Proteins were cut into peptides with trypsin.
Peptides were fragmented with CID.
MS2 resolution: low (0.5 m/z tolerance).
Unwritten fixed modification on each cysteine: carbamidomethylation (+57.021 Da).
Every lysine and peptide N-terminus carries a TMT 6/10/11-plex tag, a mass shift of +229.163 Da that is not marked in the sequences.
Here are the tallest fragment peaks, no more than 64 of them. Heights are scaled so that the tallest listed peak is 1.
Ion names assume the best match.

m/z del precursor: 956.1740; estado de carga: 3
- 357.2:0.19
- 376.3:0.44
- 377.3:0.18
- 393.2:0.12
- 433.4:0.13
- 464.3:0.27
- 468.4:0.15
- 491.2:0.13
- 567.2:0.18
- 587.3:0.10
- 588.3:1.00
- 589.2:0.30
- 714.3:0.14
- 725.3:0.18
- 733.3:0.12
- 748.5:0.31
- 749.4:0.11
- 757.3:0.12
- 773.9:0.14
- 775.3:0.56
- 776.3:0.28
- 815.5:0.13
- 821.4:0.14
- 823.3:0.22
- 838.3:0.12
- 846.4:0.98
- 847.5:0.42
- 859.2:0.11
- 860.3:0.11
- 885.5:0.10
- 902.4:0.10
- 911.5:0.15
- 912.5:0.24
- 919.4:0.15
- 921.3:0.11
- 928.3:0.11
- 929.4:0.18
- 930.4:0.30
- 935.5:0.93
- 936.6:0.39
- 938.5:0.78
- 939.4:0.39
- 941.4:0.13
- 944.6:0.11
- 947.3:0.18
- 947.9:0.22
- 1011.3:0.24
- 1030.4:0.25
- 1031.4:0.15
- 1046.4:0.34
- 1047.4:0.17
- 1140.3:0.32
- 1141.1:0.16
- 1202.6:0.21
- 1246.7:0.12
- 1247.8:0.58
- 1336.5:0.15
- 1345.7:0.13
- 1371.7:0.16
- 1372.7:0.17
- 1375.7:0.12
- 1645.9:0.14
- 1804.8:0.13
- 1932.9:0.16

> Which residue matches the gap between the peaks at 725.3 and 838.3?
The two peaks differ by 113.0; this matches leucine or isoleucine (L/I), residue mass 113.1.

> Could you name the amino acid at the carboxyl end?
K, that is, lysine.

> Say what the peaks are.
y1: 376.3
y2: 491.2
y3: 588.3
y4: 725.3
y5: 838.3
y6: 935.5
y6^2: 468.4
y11^2: 748.5
y14^2: 919.4
y16^2: 1011.3
y17^2: 1046.4
y20^2: 1202.6
b1: 393.2
b2: 464.3
b5: 775.3
b6: 846.4
b8: 1030.4
b11: 1371.7
b15^2: 902.4
b19^2: 1140.3
y5-NH3: 821.4
b5-H2O: 757.3
y3 isotope: 589.2
b5 isotope: 776.3
b6 isotope: 847.5
y6 isotope: 936.6
b8 isotope: 1031.4
b11 isotope: 1372.7

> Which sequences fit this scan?
YAPTIAPSPEDGFEVQPLHPDK
ID confidence: 99%
Not ruled out: none

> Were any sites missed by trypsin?
Zero.